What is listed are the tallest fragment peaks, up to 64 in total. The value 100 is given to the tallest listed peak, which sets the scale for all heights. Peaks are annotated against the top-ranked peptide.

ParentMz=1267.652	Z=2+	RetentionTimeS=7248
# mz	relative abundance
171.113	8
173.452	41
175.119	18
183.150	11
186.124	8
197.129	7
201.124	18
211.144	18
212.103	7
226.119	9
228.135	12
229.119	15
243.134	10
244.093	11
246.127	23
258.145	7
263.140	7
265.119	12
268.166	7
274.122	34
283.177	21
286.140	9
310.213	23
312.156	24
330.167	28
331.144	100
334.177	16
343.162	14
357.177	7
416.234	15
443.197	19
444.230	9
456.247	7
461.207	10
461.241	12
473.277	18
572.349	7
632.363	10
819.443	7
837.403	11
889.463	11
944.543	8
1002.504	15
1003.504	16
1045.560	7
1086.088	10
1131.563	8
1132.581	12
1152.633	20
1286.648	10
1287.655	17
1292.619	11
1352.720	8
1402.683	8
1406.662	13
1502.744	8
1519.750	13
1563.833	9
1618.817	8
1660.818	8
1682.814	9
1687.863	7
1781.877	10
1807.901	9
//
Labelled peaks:
a2: 246.127
y2-18: 258.145
int GIP: 268.166
b2: 274.122
int PLV: 310.213
b3: 331.144
a4: 416.234
b4: 444.230
int PLVY: 473.277
int PLVYV: 572.349
y7: 889.463
y9: 1045.560
y10: 1132.581
y11: 1292.619
y12: 1406.662
y13: 1519.750
y14: 1618.817
y15: 1781.877
Match: C(cam)LGIPLVYVLNC(cam)SGVKLDEQEK (high)
Theoretical neutral mass: 2533.2920 Da
Matched intensity: 36%
Bonds covered: 11 of 21
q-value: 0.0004
Observed mass: 2533.289 Da
Order not shown by the fragments: C1-L2, P5-V7, G14-V15, K16-K22

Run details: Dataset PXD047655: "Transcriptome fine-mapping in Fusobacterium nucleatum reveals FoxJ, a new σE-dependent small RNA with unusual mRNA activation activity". Material from Fusobacterium nucleatum subsp. nucleatum ATCC 23726 was analysed. Enzymatic digestion was performed using trypsin. Peptides were fragmented with HCD and the spectra were recorded on Orbitrap Fusion.